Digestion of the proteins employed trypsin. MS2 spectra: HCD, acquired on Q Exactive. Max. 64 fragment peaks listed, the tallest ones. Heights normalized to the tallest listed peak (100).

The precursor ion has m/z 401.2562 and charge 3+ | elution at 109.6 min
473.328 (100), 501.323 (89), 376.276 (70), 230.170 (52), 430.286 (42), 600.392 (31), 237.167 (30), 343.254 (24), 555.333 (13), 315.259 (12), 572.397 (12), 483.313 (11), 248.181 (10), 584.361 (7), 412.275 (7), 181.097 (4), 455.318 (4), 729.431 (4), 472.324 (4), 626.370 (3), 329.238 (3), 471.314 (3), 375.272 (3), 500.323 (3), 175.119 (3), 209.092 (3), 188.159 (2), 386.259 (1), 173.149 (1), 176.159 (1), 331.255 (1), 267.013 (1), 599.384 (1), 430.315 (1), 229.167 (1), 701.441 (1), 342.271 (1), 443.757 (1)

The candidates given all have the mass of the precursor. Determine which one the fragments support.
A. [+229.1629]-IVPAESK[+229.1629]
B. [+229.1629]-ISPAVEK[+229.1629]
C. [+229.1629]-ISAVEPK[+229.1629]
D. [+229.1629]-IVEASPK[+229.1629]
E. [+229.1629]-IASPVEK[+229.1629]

Answer: C

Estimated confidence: 99%
What each peak is:
473.328	y2
501.323	b3
376.276	y1
230.170	intact tag
430.286	b2
600.392	b4
237.167	y2++
343.254	b1
315.259	a1
572.397	a4
483.313	b3-H2O
584.361	y3-H2O
412.275	b2-H2O
455.318	y2-H2O
729.431	b5
701.441	y4